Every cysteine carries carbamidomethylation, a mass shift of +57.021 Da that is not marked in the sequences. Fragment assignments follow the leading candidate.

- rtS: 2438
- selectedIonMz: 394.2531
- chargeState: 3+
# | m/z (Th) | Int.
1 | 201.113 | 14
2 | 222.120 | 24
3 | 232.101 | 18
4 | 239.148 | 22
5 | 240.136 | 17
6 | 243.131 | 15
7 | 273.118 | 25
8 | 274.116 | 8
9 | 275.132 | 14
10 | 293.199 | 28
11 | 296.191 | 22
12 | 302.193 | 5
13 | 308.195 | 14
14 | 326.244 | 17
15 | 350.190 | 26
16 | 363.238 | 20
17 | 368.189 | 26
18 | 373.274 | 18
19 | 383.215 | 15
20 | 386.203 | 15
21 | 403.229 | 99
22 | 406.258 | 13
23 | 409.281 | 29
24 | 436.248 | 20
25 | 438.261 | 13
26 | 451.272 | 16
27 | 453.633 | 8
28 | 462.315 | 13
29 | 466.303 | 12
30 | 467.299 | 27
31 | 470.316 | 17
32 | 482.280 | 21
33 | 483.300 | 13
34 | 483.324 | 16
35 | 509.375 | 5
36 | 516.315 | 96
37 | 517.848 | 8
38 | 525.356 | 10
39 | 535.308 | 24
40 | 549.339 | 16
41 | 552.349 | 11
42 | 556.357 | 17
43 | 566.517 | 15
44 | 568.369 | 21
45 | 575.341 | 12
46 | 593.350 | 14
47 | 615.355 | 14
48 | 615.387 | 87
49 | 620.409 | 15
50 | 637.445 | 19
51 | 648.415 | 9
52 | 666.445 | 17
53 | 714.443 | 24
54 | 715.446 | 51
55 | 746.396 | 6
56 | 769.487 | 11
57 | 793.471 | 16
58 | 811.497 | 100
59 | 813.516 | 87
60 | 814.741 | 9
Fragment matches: {"y3 +IDR": 403.229, "y4 +L": 516.315, "y5 +V": 615.387, "y5^2": 308.195, "y6 +V": 714.443, "y7 +P": 811.497, "y7^2": 406.258, "b4": 467.299, "y2-NH3": 273.118, "y3-NH3": 386.203, "b5-NH3": 549.339, "b6-NH3": 648.415, "int VLI": 326.244, "int PVVL": 409.281}
Peptide matches:
1. LQKPVVLIDR (prob. 99%)
Formula: C54H97N15O14 | Theoretical neutral mass: 1179.7339 Da | Mass error: +3.0 ppm | Explained intensity: 41% | Backbone bonds with an ion: 5 of 9

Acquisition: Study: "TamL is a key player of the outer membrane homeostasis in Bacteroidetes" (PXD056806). Organism of origin: Flavobacterium johnsoniae. Experimental condition: medium: CYE medium. The proteins had been digested by trypsin. The experiment used timsTOF Pro as its mass spectrometer.